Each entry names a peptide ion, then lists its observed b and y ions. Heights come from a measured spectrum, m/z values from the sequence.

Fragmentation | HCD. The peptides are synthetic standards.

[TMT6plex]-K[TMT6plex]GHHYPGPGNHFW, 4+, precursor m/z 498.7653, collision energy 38
• 1081.631 [20] b5
• 918.567 [20] b4
• 911.416 [70] y8
• 814.363 [70] y7
• 781.508 [100] b3
• 757.342 [60] y6
• 752.415 [70] b10(2+)
• 695.393 [20] b9(2+)
• 660.289 [10] y5
• 644.450 [30] b2
• 618.356 [60] b7(2+)
• 589.845 [10] b6(2+)
• 587.428 [30] b1
• 541.319 [250] b5(2+)
• 501.946 [60] b10(3+)
• 489.224 [40] y3
• 463.931 [10] b9(3+)
• 459.787 [939] b4(2+)
• 456.212 [50] y8(2+)
• 412.573 [30] b7(3+)
• 391.258 [999] b3(2+)
• 379.174 [60] y6(2+)
• 361.215 [30] b5(3+)
• 352.166 [50] y2
• 322.728 [60] b2(2+)
• 306.861 [100] b4(3+)
• 294.218 [20] b1(2+)
• 205.097 [90] y1

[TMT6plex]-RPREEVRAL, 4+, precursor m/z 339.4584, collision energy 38
• 716.394 [135] y6
• 587.351 [162] y5
• 498.793 [756] b6(2+)
• 485.277 [837] y8(2+)
• 483.324 [189] b2
• 458.309 [702] y4
• 449.259 [540] b5(2+)
• 436.751 [81] y7(2+)
• 386.271 [81] b1
• 384.738 [135] b4(2+)
• 359.240 [729] y3
• 332.864 [270] b6(3+)
• 320.216 [243] b3(2+)
• 299.842 [999] b5(3+)
• 256.827 [405] b4(3+)
• 242.166 [108] b2(2+)
• 213.813 [189] b3(3+)
• 203.139 [216] y2
• 193.639 [567] b1(2+)
• 132.102 [540] y1

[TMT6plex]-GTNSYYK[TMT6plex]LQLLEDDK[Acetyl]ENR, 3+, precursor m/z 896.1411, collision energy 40
• 1301.633 [90] y10
• 1173.575 [160] y9
• 1060.491 [140] y8
• 947.406 [100] y7
• 915.441 [260] b6
• 818.364 [220] y6
• 813.966 [140] b10(2+)
• 757.424 [400] b9(2+)
• 752.378 [300] b5
• 703.337 [599] y5
• 693.395 [240] b8(2+)
• 636.853 [480] b7(2+)
• 589.314 [529] b4
• 588.310 [999] y4
• 502.282 [170] b3
• 418.204 [70] y3
• 388.239 [140] b2
• 289.162 [480] y2
• 287.192 [170] b1
• 175.119 [519] y1

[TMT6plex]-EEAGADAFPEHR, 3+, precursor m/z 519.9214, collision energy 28
• 1020.484 [50] b8
• 873.415 [340] b7
• 871.406 [30] y7
• 802.378 [290] b6
• 756.379 [50] y6
• 687.351 [100] b5
• 685.342 [140] y5
• 616.314 [170] b4
• 559.292 [90] b3
• 538.273 [999] y4
• 488.255 [50] b2
• 441.220 [50] y3
• 436.206 [40] y7(2+)
• 378.693 [40] y6(2+)
• 343.174 [120] y5(2+)
• 312.178 [100] y2
• 269.640 [400] y4(2+)
• 175.119 [40] y1

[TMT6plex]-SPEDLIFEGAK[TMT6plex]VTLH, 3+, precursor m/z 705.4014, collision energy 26
• 1230.704 [80] y9
• 1160.604 [80] b8
• 1083.636 [70] y8
• 1031.561 [60] b7
• 980.064 [559] b14(2+)
• 954.593 [150] y7
• 923.522 [370] b13(2+)
• 897.572 [50] y6
• 884.493 [460] b6
• 872.998 [250] b12(2+)
• 826.535 [110] y5
• 823.464 [300] b11(2+)
• 771.409 [430] b5
• 728.940 [130] y11(2+)
• 658.325 [320] b4
• 615.856 [200] y9(2+)
• 542.322 [100] y8(2+)
• 477.800 [150] y7(2+)
• 469.277 [150] y4
• 449.290 [50] y6(2+)
• 413.771 [50] y5(2+)
• 370.208 [220] y3
• 317.202 [90] b1
• 269.161 [250] y2
• 156.077 [999] y1